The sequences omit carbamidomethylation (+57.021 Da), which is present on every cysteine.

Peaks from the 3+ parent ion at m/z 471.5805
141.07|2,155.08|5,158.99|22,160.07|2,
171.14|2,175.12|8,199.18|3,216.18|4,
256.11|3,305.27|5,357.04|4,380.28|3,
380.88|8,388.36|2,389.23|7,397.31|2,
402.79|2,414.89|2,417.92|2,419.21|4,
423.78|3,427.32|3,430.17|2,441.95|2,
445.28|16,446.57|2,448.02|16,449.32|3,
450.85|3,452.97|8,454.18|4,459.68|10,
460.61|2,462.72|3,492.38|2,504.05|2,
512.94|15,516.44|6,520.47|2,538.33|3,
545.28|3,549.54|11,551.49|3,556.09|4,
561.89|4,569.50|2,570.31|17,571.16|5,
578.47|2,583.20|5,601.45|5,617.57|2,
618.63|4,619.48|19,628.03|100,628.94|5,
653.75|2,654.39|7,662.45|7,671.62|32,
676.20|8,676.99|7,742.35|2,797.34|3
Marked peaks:
m/z 158.99: b2
m/z 175.12: y1
m/z 389.23: b4
m/z 448.02: y13(3+)
m/z 459.68: y4
m/z 460.61: y4 13C
m/z 512.94: y10(2+)
m/z 516.44: y5
m/z 545.28: b5
m/z 570.31: y11(2+)
m/z 617.57: y6
m/z 628.03: y12(2+)
m/z 671.62: y13(2+)
Interpretation: ASN[Deamidated]DRPPGTGGVKR
Est. probability: 99%
Modified residues: deamidation on N3
Monoisotopic mass: 1411.7168 Da
Precursor mass error: +2.0 ppm
Share of listed intensity explained: 52%
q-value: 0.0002
Source protein: Adenylosuccinate synthetase isozyme 1 (Adss1, P28650)
Location: 6-19
Measured neutral mass: 1411.720 Da

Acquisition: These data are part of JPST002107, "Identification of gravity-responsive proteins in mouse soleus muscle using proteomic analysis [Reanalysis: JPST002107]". Organism: Mus musculus. Experimental condition: strain: C57BL/6J; material: soleus muscle; treatment: spaceflight. Proteolysis was carried out with trypsin. Instrument for these spectra: LTQ Orbitrap Elite. Fragments were measured at unit resolution, so match them within 0.5 m/z.